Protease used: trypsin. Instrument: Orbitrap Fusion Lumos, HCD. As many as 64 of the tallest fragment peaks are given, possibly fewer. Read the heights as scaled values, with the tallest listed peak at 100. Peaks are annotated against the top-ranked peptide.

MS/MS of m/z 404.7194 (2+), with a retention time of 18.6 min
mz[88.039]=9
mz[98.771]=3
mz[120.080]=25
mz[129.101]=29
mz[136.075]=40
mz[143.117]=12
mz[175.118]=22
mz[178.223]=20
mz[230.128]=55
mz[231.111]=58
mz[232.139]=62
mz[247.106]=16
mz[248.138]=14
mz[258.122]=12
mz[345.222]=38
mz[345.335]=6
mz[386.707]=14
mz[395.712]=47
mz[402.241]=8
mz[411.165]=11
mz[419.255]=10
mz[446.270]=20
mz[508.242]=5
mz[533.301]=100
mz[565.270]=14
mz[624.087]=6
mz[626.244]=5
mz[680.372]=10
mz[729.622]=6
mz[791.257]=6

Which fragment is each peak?
120.080 = immonium F | 175.118 = y1 | 232.139 = y2 | 248.138 = a2 | 258.122 = b2-H2O | 345.222 = y3 | 395.712 = parent-H2O++ | 446.270 = y4 | 533.301 = y5 | 680.372 = y6

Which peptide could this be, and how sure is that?
QFSTIGR (0.99)

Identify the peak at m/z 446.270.
That's y4 at m/z 446.270, in other words the last 4 residues (TIGR), charge 1+.

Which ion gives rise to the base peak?
The peak at m/z 533.301 comes from y5, that is, the last 5 residues (STIGR), charge 1+.